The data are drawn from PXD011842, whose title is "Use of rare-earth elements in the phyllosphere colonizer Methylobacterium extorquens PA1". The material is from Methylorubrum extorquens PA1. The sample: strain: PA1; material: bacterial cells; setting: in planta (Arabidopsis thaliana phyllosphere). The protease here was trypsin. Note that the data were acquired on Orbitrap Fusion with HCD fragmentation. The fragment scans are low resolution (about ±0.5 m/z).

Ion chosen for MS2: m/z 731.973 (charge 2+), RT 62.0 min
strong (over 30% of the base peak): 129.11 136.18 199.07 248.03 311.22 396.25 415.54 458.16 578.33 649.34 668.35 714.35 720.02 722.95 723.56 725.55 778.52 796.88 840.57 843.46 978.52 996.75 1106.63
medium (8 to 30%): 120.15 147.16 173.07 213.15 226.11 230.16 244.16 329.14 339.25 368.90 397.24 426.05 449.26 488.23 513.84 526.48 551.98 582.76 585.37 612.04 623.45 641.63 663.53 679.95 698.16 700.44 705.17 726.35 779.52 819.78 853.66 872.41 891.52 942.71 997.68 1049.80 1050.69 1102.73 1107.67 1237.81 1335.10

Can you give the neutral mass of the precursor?
Applying (m/z − 1.00728) × 2 yields 1461.931 Da.

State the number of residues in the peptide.
14 amino acid residues.

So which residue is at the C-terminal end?
That is lysine (K).

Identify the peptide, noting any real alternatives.
KPIQGVPVLLGITK
Posterior probability: 0.99

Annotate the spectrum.
722.95 → prec-H2O(2+)
840.57 → y8
248.03 → y2
996.75 → y10
129.11 → y1-H2O
311.22 → a3
668.35 → y13(2+)
1237.81 → y12
997.68 → y10 isotope
230.16 → y2-H2O
147.16 → y1
623.45 → b6
449.26 → b4-H2O
339.25 → b3
226.11 → b2
1102.73 → b11
551.98 → b11(2+)

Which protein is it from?
DNA-directed RNA polymerase subunit beta' (rpoC, A9W8N9), residues 1300 to 1313.

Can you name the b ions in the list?
b2, b3, b6 and b11.